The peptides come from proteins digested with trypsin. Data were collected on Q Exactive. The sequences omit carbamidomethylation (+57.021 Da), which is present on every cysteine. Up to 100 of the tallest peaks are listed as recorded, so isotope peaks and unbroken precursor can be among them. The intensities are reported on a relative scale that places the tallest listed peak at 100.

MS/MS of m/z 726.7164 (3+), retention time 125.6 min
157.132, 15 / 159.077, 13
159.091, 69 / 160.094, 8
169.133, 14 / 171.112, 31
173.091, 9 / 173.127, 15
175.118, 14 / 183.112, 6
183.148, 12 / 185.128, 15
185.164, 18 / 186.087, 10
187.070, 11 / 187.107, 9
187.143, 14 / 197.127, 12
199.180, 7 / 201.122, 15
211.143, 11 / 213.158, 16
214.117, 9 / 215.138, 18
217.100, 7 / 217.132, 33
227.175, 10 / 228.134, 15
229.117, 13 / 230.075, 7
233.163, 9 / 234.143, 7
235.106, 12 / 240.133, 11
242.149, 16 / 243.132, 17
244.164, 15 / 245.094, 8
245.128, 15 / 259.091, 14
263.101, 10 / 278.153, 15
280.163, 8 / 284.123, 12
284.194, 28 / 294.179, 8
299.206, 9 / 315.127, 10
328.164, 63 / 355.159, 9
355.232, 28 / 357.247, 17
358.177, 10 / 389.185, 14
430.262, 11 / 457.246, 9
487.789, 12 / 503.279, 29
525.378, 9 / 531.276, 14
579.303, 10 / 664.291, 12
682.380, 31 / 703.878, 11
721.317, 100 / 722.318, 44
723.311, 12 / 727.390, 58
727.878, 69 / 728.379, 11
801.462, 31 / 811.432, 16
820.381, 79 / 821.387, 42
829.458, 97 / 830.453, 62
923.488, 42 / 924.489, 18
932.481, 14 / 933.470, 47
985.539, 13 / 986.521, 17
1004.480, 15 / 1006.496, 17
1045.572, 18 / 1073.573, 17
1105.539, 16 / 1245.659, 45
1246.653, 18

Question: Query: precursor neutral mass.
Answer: That works out to 2177.127 Da: (m/z − 1.00728) × 3.

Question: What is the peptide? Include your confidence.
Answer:
#1 ISERPVFPFTAIVGQEEMK: 99%

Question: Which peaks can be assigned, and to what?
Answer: a2 173.127, b2-H2O 183.112, b2 201.122, y2 278.153, internal AIV 284.194, internal GQE 315.127, y3-H2O 389.185, b10-NH3++ 579.303, y5 664.291, b6 682.380, y6 721.317, y6 M+1 722.318, a7 801.462, b7-H2O 811.432, y7 820.381, y7 M+1 821.387, b7 829.458, b7 M+1 830.453, y8 933.470, a9 1045.572, b9 1073.573, y10 1105.539, b11 1245.659, b11 M+1 1246.653

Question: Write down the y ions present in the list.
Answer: y2, y5, y6, y7, y8 and y10.

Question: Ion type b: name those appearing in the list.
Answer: b2, b6, b7, b9 and b11.